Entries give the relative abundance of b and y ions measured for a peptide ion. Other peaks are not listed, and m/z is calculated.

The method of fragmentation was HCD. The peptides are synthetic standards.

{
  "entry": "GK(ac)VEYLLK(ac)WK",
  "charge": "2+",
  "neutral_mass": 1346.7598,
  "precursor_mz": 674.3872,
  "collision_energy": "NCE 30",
  "msms": {"147.113": [5, "y1"],"228.134": [100, "b2"],"327.203": [27, "b3"],"333.192": [18, "y2"],"456.245": [6, "b4"],"503.298": [25, "y3"],"616.382": [20, "y4"],"619.309": [2, "b5"],"645.876": [2, "y9(2+)"],"729.466": [18, "y5"],"732.393": [4, "b6"],"845.477": [3, "b7"],"892.529": [33, "y6"],"1015.582": [2, "b8"],"1021.572": [66, "y7"],"1120.640": [65, "y8"]}
}

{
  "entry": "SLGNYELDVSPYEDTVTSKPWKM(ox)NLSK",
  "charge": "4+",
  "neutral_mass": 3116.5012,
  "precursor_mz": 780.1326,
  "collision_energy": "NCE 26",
  "msms": {"147.113": [4, "y1"],"201.123": [27, "b2"],"234.145": [3, "y2"],"258.145": [4, "b3"],"372.188": [7, "b4"],"510.271": [3, "y8(2+)"],"535.251": [7, "b5"],"574.318": [1, "y9(2+)"],"608.307": [3, "y5"],"617.834": [1, "y10(2+)"],"648.324": [3, "y16(3+)"],"664.294": [7, "b6"],"668.358": [19, "y11(2+)"],"680.675": [71, "y17(3+)"],"709.686": [21, "y18(3+)"],"717.892": [14, "y12(2+)"],"736.402": [4, "y6"],"768.416": [13, "y13(2+)"],"777.378": [4, "b7"],"781.051": [14, "y20(3+)"],"818.746": [3, "y21(3+)"],"825.930": [23, "y14(2+)"],"861.760": [1, "y22(3+)"],"890.451": [44, "y15(2+)"],"892.405": [24, "b8"],"922.482": [1, "y7"],"962.128": [1, "b25(3+)"],"971.983": [23, "y16(2+)"],"991.473": [7, "b9"],"1019.534": [16, "y8"],"1020.509": [100, "y17(2+)"],"1064.025": [37, "y18(2+)"],"1078.505": [7, "b10"],"1113.559": [7, "y19(2+)"],"1171.073": [13, "y20(2+)"],"1227.615": [9, "y21(2+)"],"1255.608": [30, "b22(2+)"],"1292.136": [1, "y22(2+)"],"1335.709": [3, "y11"]}
}

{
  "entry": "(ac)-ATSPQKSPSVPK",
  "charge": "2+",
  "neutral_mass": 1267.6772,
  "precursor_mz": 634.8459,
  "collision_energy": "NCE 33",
  "msms": {"147.113": [10, "y1"],"215.103": [9, "b2"],"244.166": [100, "y2"],"302.135": [3, "b3"],"343.234": [2, "y3"],"484.282": [25, "y9(2+)"],"527.319": [8, "y5"],"527.798": [7, "y10(2+)"],"578.322": [3, "y11(2+)"],"614.351": [8, "y6"],"655.341": [2, "b6"],"742.373": [7, "b7"],"870.504": [3, "y8"],"926.458": [6, "b9"],"967.557": [17, "y9"],"1025.526": [8, "b10"],"1054.589": [2, "y10"]}
}

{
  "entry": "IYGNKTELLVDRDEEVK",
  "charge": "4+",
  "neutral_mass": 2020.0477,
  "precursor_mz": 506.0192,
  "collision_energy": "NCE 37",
  "msms": {"147.113": [100, "y1"],"246.181": [88, "y2"],"277.155": [10, "b2"],"375.224": [6, "y3"],"388.201": [11, "y6(2+)"],"445.714": [3, "y7(2+)"],"495.249": [12, "y8(2+)"],"504.266": [11, "y4"],"525.286": [7, "y13(3+)"],"551.791": [17, "y9(2+)"],"563.300": [5, "y14(3+)"],"576.314": [4, "b5"],"582.307": [12, "y15(3+)"],"608.333": [22, "y10(2+)"],"619.293": [4, "y5"],"625.655": [1, "b16(3+)"],"636.662": [15, "y16(3+)"],"672.854": [26, "y11(2+)"],"723.378": [55, "y12(2+)"],"775.394": [9, "y6"],"787.425": [14, "y13(2+)"],"806.404": [10, "b7"],"844.447": [3, "y14(2+)"],"872.957": [6, "y15(2+)"],"890.421": [13, "y7"],"919.488": [4, "b8"],"989.490": [20, "y8"],"1102.574": [16, "y9"],"1215.658": [10, "y10"],"1344.701": [4, "y11"],"1445.748": [4, "y12"]}
}